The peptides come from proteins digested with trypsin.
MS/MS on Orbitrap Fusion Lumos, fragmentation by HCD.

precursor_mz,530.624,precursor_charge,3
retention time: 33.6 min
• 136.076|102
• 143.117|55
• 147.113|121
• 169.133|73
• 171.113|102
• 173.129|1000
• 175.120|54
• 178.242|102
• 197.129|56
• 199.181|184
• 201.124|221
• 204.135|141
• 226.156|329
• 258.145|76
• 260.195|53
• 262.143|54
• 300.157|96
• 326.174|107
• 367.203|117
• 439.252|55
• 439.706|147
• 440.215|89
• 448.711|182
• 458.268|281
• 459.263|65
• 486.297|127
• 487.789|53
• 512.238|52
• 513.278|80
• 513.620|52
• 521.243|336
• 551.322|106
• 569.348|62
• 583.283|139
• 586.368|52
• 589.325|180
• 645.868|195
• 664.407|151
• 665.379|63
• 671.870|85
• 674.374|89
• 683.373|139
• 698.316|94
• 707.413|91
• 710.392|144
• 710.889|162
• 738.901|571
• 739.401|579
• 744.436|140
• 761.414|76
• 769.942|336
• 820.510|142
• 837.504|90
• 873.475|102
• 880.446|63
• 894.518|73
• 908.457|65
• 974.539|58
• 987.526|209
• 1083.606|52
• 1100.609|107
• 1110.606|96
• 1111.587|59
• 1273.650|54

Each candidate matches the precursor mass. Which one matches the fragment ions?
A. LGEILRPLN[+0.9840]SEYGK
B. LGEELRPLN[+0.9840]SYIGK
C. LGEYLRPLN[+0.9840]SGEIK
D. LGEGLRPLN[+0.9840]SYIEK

A
A count of matched b and y ions gives 10 for A, 8 for B, 8 for C and 6 for D.

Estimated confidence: high
Peak assignments: 136.076 imm Y | 143.117 a2 | 147.113 y1 | 171.113 b2 | 204.135 y2 | 300.157 b3 | 326.174 internal-PLN[+0.9840] | 367.203 y3 | 583.283 y5 | 589.325 y10^2+ | 645.868 y11^2+ | 698.316 y6 | 710.392 y12^2+ | 710.889 y12^2+ M+1 | 738.901 y13^2+ | 739.401 y13^2+ M+1 | 908.457 y8